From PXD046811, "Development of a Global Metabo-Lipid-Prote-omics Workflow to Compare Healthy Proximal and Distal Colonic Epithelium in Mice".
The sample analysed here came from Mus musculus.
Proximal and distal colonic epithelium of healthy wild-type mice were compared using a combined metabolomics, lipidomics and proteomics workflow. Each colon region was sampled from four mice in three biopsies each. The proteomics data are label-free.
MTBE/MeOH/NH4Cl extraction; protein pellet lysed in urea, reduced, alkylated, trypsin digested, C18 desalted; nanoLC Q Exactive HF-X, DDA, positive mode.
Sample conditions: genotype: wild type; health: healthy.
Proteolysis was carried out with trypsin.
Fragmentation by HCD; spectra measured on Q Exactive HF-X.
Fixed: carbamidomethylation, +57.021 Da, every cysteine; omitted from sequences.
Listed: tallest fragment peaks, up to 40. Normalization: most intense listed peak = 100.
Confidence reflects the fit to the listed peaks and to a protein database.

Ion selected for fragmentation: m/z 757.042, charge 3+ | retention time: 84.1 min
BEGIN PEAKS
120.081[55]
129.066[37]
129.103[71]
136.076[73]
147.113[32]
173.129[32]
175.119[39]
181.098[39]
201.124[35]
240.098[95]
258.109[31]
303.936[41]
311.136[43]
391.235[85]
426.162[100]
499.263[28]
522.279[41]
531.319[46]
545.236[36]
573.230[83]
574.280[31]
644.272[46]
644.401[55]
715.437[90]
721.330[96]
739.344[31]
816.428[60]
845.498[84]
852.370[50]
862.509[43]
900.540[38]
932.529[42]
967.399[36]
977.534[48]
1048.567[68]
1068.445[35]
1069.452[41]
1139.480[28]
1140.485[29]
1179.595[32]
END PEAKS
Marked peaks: y1 +K 147.113, y3 +PF 391.235, y4 +M 522.279, y7 +PII 845.498, y8 +S 932.529, y10 +SC 1179.595, y1-H2O 129.103, imm(F) 120.081
Candidate: SKSTAALSGDTASCSPIIMPFK, fairly high, 90%
Mods: only the fixed ones | Formula: C97H161N25O33S2 | Calculated monoisotopic mass: 2268.1130 Da | Share of listed intensity explained: 22% | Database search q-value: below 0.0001 | Protein: Ensconsin (Map7, O88735) | Protein positions: 240-261 | Measured neutral mass: 2268.104 Da | Stretches of unproven order: S1-A12, S13-C14, P16-I18, P20-F21
Another precursor seems to contribute: IPSAVGYQPTLATDMGTMQER (3+), giving y1 175.119, y6 721.330, b8 816.428, y7 852.370, y8 967.399, y9 1068.445, y10 1139.480